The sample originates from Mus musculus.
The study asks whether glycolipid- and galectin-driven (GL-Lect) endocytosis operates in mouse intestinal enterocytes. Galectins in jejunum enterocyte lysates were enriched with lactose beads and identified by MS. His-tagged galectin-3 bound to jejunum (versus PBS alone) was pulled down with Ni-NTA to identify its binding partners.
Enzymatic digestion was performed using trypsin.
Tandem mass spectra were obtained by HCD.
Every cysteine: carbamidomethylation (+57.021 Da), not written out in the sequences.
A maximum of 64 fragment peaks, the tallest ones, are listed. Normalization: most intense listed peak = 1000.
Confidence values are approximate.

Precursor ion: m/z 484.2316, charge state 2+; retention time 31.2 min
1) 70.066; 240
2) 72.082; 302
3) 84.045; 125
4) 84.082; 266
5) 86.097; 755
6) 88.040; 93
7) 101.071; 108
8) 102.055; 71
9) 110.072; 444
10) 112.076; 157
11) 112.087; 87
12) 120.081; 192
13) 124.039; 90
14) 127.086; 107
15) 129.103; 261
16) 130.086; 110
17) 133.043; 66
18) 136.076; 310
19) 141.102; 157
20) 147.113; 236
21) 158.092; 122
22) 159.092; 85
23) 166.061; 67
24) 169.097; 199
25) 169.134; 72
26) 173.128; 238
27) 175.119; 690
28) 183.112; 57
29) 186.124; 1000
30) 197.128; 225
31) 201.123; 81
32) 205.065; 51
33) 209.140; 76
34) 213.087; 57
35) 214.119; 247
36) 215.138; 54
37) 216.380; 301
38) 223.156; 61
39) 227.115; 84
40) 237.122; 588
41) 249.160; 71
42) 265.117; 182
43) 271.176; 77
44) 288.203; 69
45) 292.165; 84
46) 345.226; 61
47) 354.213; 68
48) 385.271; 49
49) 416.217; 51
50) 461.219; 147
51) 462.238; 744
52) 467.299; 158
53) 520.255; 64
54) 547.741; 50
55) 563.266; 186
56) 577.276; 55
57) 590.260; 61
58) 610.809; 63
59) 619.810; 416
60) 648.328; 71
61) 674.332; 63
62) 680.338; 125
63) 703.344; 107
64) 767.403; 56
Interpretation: TYLEGPCK
Confidence: 98%
Molecular formula: C42H66N10O14S
Monoisotopic mass: 966.4481 Da
Error: +0.6 ppm
Share of listed intensity explained: 30%
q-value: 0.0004
Observed mass: 966.449 Da
Annotation: {"70.066": "imm(P)", "84.045": "imm(E-H2O)", "84.082": "imm(K-NH3)", "86.097": "imm(L/I)", "102.055": "imm(E)", "129.103": "y1-H2O", "130.086": "y1-NH3", "133.043": "imm(C(cam))", "136.076": "imm(Y)", "147.113": "y1", "237.122": "a2", "265.117": "b2", "461.219": "y4", "590.260": "y5", "703.344": "y6"}